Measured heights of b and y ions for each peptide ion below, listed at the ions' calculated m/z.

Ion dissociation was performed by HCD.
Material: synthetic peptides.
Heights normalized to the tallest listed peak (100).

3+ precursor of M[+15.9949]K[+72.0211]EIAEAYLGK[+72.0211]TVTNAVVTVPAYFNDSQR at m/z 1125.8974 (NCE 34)
(175.119,7) y1, (303.178,1) y2, (331.165,1) b5++, (348.159,18) b2
(390.210,14) y3, (477.201,19) b3, (505.237,2) y4, (549.254,3) y9++
(590.285,12) b4, (619.279,3) y5, (661.323,6) b5, (697.847,1) b11++
(748.371,1) b12++, (748.381,1) y13++, (766.348,5) y6, (790.365,6) b6
(848.429,1) b14++, (861.402,11) b7, (929.411,5) y7, (940.969,6) b16++
(940.979,6) y17++, (990.503,1) b17++, (991.503,1) y18++, (1000.448,4) y8
(1024.466,10) b8, (1091.561,3) y19++, (1097.501,100) y9, (1137.550,10) b9
(1194.571,4) b10, (1196.569,13) y10, (1293.664,2) y23++, (1297.617,23) y11
(1394.687,3) b11, (1396.686,23) y12, (1495.735,9) b12, (1495.754,9) y13
(1566.791,3) y14, (1680.834,2) y15, (1781.882,2) y16, (1880.931,1) b16
(1880.950,1) y17

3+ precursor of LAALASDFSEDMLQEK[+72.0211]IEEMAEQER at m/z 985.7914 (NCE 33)
(175.119,31) y1, (185.128,28) b2, (256.166,40) b3, (304.162,16) y2
(369.250,8) b4, (432.220,29) y3, (440.287,9) b5, (561.263,27) y4
(632.300,46) y5, (642.346,7) b7, (763.340,37) y6, (789.414,5) b8
(876.446,4) b9, (892.383,41) y7, (1005.489,4) b10, (1021.425,100) y8
(1120.516,18) b11, (1134.510,59) y9, (1251.556,10) b12, (1334.626,25) y10
(1364.640,3) b13, (1463.668,20) y11, (1591.727,10) y12, (1621.741,6) b15

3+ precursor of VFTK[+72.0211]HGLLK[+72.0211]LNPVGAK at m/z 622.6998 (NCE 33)
(147.113,71) y1, (218.150,18) y2, (247.144,15) b2, (275.171,14) y3
(374.240,100) y4, (471.293,24) y5, (585.336,17) y6, (659.896,8) y12++
(698.420,34) y7, (855.472,13) b7

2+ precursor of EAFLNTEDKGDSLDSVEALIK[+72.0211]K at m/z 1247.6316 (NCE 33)
(147.113,6) y1, (201.087,25) b2, (347.229,100) y2, (348.155,36) b3
(460.313,36) y3, (573.397,18) y4, (575.282,7) b5, (644.434,18) y5
(773.477,12) y6, (811.863,6) b15++, (920.400,5) b8, (959.577,13) y8
(961.437,9) b18++, (1074.604,6) y9, (1446.769,18) y13, (1919.981,7) y17

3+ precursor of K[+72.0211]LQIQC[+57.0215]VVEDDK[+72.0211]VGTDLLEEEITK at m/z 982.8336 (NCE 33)
(147.113,83) y1, (248.160,31) y2, (314.207,35) b2, (442.266,84) b3
(490.287,18) y4, (555.350,65) b4, (619.330,16) y5, (700.840,54) b11++
(748.372,30) y6, (861.456,42) y7, (1089.567,50) y9, (1247.637,100) y11

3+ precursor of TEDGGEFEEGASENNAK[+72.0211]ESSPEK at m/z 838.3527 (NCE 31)
(147.113,59) y1, (231.098,65) b2, (276.155,29) y2, (346.124,24) b3
(373.208,100) y3, (460.240,61) y4, (531.259,18) y9++, (547.272,39) y5
(588.281,20) y10++, (589.210,22) b6, (676.315,71) y6, (696.318,7) y12++
(736.278,7) b7, (760.347,23) y14++, (865.321,27) b8, (876.431,95) y7
(947.468,44) y8, (994.364,5) b9, (1051.385,4) b10, (1061.511,16) y9
(1122.422,3) b11, (1175.554,15) y10, (1304.596,7) y11, (1391.629,18) y12
(1519.687,3) y14

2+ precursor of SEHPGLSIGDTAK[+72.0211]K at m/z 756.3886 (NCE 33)
(147.113,14) y1, (217.082,2) b2, (347.229,22) y2, (354.141,59) b3
(418.266,5) y3, (508.215,3) b5, (519.314,14) y4, (579.822,12) y11++
(621.299,4) b6, (634.341,3) y5, (648.351,14) y12++, (691.362,16) y6
(708.331,5) b7, (804.446,6) y7, (821.415,3) b8, (878.437,2) b9
(891.478,11) y8, (993.464,5) b10, (1004.562,4) y9, (1061.584,15) y10
(1094.511,3) b11, (1158.636,100) y11, (1365.664,4) b13

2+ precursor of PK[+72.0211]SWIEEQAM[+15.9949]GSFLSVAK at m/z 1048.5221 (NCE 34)
(147.113,27) y1, (218.150,26) y2, (298.176,100) b2, (385.208,67) b3
(404.250,21) y4, (571.280,35) b9++, (571.287,35) b4, (684.372,19) b5
(808.456,10) y8, (813.414,17) b6, (942.457,9) b7, (1026.529,14) y10
(1283.630,17) y12, (1412.673,12) y13

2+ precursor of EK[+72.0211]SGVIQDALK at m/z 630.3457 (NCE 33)
(147.113,19) y1, (260.197,18) y2, (330.166,16) b2, (331.234,11) y3
(417.198,4) b3, (446.261,18) y4, (474.219,2) b4, (557.293,8) b10++
(565.824,1) y10++, (573.288,3) b5, (574.320,24) y5, (686.372,1) b6
(687.404,48) y6, (786.472,11) y7, (843.493,36) y8, (930.525,100) y9

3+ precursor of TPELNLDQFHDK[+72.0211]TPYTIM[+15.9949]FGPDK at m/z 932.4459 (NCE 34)
(147.113,21) y1, (199.108,99) b2, (262.140,7) y2, (328.150,100) b3
(359.193,48) y3, (416.214,87) y4, (441.234,26) b4, (555.277,12) b5
(563.282,44) y5, (592.786,11) y10++, (655.804,7) b11++, (668.361,9) b6
(710.318,41) y6, (755.862,18) b12++, (783.388,10) b7, (806.386,8) b13++
(823.402,11) y7, (869.411,17) y14++, (911.447,18) b8, (924.450,23) y8
(1058.515,11) b9, (1064.488,9) y17++, (1087.513,11) y9, (1121.030,15) y18++
(1178.052,23) y19++, (1184.566,99) y10, (1234.594,33) y20++, (1267.599,16) b21++
(1285.613,33) y11, (1299.115,6) y21++, (1485.729,12) y12, (1510.717,10) b12
(1600.756,13) y13, (1737.815,7) y14

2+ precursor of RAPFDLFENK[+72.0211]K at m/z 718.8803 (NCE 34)
(147.113,39) y1, (228.146,10) b2, (347.229,61) y2, (461.272,26) y3
(472.267,9) b4, (488.748,3) b8++, (587.294,100) b5, (590.314,11) y4
(645.828,12) b10++, (700.378,40) b6, (737.383,8) y5, (847.446,41) b7
(850.467,19) y6, (965.494,4) y7, (976.489,51) b8, (1090.532,68) b9
(1112.562,3) y8, (1209.615,20) y9, (1280.652,3) y10, (1290.648,21) b10